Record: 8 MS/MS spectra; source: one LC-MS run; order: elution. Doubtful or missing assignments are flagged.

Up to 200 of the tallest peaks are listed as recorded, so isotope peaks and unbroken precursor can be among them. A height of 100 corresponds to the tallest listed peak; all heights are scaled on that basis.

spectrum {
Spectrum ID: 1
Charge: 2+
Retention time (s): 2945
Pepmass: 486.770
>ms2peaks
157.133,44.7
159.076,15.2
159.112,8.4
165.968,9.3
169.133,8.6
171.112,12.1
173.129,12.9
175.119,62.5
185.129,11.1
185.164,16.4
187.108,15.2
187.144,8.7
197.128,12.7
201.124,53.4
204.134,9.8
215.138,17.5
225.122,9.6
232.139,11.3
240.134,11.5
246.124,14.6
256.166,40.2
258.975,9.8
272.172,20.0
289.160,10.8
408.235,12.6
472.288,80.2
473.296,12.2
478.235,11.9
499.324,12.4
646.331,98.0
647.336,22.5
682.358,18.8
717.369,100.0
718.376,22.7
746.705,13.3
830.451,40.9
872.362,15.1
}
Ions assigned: 157.133 internal AL-CO | 173.129 internal TV-CO | 175.119 y1 | 185.129 internal AL | 201.124 internal TV | 256.166 b3 | 472.288 y4 | 473.296 y4 M+1 | 646.331 y5 | 647.336 y5 M+1 | 717.369 y6 | 718.376 y6 M+1 | 830.451 y7
Peptide call: AALAC[+71.0371]PTVR
Probability: 90%
Elemental formula: C41H73N13O12S

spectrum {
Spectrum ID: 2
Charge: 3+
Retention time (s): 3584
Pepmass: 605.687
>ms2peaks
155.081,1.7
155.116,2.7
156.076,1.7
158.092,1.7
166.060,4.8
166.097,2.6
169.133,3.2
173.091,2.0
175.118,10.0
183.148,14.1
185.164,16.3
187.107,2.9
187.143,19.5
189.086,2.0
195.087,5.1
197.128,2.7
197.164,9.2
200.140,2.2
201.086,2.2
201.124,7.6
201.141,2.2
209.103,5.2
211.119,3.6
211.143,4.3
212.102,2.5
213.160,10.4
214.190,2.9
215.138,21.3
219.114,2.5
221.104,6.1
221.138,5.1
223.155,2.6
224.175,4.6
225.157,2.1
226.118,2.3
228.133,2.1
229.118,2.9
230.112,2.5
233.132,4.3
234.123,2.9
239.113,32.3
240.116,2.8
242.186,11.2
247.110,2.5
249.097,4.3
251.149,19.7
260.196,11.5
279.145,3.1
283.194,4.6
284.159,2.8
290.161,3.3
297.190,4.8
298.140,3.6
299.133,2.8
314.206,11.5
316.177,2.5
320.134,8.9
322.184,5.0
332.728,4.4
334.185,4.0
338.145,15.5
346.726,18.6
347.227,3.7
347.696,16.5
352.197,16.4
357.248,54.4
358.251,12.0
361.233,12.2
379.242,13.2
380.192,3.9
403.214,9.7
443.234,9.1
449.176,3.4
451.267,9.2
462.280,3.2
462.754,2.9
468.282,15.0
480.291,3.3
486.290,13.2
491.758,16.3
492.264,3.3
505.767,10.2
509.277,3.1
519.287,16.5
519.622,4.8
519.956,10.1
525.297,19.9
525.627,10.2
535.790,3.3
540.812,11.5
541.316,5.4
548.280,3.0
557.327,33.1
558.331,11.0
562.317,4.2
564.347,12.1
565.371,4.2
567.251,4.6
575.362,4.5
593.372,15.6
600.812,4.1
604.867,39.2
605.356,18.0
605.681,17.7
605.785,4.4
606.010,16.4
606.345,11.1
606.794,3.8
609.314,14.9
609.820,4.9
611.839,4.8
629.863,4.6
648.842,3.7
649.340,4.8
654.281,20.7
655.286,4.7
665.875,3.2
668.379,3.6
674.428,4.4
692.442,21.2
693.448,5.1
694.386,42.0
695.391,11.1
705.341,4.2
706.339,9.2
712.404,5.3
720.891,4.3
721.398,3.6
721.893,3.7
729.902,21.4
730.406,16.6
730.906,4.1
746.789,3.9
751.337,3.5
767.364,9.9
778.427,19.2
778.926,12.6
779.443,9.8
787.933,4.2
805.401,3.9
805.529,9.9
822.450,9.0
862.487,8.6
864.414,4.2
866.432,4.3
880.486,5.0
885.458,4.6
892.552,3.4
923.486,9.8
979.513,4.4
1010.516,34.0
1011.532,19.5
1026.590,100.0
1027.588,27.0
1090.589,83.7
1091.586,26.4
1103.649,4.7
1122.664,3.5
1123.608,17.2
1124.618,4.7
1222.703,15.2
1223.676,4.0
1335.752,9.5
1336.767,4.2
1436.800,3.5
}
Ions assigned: none
Peptide call: none found

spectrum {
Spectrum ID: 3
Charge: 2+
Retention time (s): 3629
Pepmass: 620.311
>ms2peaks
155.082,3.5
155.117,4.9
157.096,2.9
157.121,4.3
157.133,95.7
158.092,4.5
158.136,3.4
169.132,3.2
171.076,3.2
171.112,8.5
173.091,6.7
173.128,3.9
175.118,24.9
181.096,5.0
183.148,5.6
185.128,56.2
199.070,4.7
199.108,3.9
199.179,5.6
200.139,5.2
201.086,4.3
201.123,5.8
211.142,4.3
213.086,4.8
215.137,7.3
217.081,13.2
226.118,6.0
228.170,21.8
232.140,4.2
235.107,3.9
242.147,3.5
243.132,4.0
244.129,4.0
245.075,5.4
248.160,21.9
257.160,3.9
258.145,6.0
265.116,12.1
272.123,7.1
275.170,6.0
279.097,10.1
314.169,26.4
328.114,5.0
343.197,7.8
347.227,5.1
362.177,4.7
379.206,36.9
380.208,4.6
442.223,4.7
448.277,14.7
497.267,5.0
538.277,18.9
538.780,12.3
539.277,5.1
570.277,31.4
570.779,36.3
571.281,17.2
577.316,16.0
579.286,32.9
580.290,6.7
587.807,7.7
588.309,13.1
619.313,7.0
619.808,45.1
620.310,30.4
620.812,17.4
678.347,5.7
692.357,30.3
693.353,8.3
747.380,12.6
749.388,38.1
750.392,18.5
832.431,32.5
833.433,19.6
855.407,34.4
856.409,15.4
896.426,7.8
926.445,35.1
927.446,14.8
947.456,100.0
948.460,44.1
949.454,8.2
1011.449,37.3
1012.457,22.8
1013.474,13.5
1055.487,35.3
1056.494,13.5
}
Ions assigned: 158.092 y1-NH3 | 175.118 y1 | 211.142 b2-NH3 | 228.170 b2 | 232.140 y2 | 242.147 internal GLA | 314.169 internal LAE | 343.197 b3 | 362.177 y3-NH3 | 379.206 y3 | 380.208 y3 M+1 | 538.277 y10-CH4SO²⁺ | 538.780 y10-CH4SO²⁺ M+1 | 539.277 y10-CH4SO²⁺ M+2 | 570.277 y10²⁺ | 570.779 y10²⁺ M+1 | 571.281 y10²⁺ M+2 | 579.286 y5 | 580.290 y5 M+1 | 619.808 parent²⁺ | 620.310 parent²⁺ M+1 | 620.812 parent²⁺ M+2 | 749.388 y7 | 750.392 y7 M+1 | 832.431 y8-CH4SO | 833.433 y8-CH4SO M+1 | 896.426 y8 | 947.456 y9-CH4SO | 948.460 y9-CH4SO M+1 | 1011.449 y9 | 1012.457 y9 M+1
Peptide call: VKDM[+15.9949]GLAEFGR at M+1
Probability: 90%
Elemental formula: C53H87N15O17S

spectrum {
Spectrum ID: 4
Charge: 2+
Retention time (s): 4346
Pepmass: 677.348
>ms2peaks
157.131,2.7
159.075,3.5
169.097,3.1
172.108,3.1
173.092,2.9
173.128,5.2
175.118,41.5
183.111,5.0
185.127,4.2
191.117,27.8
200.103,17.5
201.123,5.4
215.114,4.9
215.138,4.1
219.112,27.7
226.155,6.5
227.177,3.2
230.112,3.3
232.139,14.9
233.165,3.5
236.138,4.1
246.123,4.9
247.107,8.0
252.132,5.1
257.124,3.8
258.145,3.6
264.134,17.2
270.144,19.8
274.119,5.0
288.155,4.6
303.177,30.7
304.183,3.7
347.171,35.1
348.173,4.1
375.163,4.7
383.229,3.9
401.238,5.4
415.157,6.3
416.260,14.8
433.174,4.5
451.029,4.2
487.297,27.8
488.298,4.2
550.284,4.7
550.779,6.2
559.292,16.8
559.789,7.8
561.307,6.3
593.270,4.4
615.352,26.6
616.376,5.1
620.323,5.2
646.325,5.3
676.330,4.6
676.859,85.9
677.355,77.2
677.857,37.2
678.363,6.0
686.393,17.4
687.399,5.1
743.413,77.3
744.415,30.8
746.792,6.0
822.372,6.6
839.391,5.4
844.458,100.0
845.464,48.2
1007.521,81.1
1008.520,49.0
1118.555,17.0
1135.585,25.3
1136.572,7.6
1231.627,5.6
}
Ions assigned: none
Peptide call: not identified

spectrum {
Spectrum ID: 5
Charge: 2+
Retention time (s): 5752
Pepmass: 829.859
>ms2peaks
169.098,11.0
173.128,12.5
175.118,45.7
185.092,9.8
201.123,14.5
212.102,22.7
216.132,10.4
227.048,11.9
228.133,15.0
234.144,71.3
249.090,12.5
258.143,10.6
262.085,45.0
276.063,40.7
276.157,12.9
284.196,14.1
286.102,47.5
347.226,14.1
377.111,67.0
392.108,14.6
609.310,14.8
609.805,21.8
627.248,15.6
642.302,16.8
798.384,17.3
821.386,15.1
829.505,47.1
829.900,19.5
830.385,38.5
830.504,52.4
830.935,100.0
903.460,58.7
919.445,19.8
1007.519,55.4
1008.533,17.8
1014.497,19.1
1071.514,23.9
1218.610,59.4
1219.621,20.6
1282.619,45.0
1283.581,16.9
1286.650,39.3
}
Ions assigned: 216.132 y2-H2O | 234.144 y2 | 262.085 b2 | 347.226 y3 | 377.111 b3 | 1014.497 y8 | 1071.514 y9 | 1282.619 y11
Peptide call: TC[+57.0215]DPNGPLM[+31.9898]MYISK
Probability: 20%
Lower-ranked matches: TC[+57.0215]DPNGPLMM[+31.9898]YISK, probability 20%
Same sequence; the site is what is uncertain.

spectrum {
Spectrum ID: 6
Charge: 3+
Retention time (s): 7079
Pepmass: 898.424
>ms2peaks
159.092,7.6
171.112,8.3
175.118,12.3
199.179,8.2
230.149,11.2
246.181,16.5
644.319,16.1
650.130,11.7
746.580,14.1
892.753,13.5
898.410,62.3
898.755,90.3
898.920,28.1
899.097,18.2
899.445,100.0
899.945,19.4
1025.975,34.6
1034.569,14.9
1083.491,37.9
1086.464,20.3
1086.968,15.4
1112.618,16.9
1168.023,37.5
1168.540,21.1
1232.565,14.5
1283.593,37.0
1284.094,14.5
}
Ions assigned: none
Peptide call: unknown

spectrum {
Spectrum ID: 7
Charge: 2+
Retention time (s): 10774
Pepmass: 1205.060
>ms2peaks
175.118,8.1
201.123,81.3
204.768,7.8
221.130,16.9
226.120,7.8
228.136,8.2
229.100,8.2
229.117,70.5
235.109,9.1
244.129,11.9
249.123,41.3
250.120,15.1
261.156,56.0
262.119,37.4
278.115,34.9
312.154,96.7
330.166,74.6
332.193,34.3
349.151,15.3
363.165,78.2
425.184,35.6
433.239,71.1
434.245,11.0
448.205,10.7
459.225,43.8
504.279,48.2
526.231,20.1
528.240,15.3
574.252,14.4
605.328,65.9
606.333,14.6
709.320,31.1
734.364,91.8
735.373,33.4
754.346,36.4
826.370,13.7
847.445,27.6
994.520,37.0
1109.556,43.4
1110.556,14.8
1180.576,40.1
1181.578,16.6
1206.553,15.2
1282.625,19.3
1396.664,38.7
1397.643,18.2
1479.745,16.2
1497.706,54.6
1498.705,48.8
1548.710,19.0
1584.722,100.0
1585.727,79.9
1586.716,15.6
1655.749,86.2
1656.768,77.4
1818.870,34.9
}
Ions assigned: 201.123 a2 | 221.130 internal TF-CO | 229.117 b2 | 235.109 internal YA | 244.129 y2-NH3 | 249.123 internal TF | 250.120 internal NY-CO | 261.156 y2 | 262.119 internal FN | 278.115 internal NY | 312.154 b3-H2O | 330.166 b3 | 332.193 y3 | 349.151 internal NYA | 363.165 internal TFN | 425.184 internal FNY | 433.239 y4 | 434.245 y4 M+1 | 459.225 b4-H2O | 504.279 y5 | 526.231 internal TFNY | 574.252 b5-NH3 | 605.328 y6 | 606.333 y6 M+1 | 754.346 b6 | 847.445 y8 | 994.520 y9 | 1109.556 y10 | 1110.556 y10 M+1 | 1180.576 y11 | 1181.578 y11 M+1 | 1396.664 y13 | 1497.706 y14 | 1498.705 y14 M+1 | 1584.722 y15 | 1585.727 y15 M+1 | 1655.749 y16 | 1818.870 y17
Peptide call: DITFNYASTDTADFVE[+14.0157]TATANK
Probability: 30%

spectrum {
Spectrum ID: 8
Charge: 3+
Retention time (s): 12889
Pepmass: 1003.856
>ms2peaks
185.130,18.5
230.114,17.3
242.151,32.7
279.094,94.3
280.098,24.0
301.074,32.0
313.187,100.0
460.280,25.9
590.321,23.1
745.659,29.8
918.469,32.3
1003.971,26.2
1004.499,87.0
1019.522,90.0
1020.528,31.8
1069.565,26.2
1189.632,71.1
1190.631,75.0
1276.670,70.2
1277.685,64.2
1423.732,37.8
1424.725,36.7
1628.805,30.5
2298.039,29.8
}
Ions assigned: 185.130 b2 | 230.114 internal TQ | 242.151 internal QL | 313.187 b3 | 460.280 y4 | 918.469 y8 | 1019.522 y9 | 1020.528 y9 M+1 | 1069.565 b11 | 1189.632 y11 | 1190.631 y11 M+1 | 1276.670 y12 | 1423.732 y13 | 1424.725 y13 M+1
Peptide call: LAQLATQASNAAIQGFFSGLTDLTEAELK at M+1
Probability: 90%
Elemental formula: C133H214N34O45

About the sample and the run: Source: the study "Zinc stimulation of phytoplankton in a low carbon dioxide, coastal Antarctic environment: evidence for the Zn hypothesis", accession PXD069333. Conditions of this sample: organism: marine phytoplankton community (marine metagenome); material: seawater particulate biomass on GFF filter; setting: coastal Antarctic surface ocean, shipboard incubation. Proteins were subjected to digestion with trypsin. The instrument used was Orbitrap Fusion.